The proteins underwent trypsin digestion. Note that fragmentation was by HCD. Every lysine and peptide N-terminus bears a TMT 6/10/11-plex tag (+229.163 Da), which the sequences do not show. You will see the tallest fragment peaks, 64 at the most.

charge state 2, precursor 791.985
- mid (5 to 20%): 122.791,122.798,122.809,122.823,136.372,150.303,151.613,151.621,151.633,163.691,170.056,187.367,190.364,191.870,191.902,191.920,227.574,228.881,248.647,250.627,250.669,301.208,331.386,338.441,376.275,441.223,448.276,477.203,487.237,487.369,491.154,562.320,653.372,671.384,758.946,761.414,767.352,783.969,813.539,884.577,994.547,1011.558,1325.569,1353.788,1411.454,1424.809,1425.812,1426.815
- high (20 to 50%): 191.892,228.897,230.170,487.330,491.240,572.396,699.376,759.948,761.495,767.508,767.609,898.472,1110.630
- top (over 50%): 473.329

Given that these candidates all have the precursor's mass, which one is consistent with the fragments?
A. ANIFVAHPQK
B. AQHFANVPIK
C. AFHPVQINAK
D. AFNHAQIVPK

Answer: D (AFNHAQIVPK). Matched ions (b and y): 2 for A, 3 for B, 3 for C and 12 for D.

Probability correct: 0.90
Fragment assignments: y(2) (473.33); tag ion (230.17); b(8) (1110.63); y(3) (572.40); b(6) (898.47); b(4) (699.38); b(7) (1011.56); b(1) (301.21); a(4) (671.38); y(1) (376.28); y(6) (884.58); b(3) (562.32); y(5) (813.54); b(2) (448.28); b(6)-NH3^2 (441.22)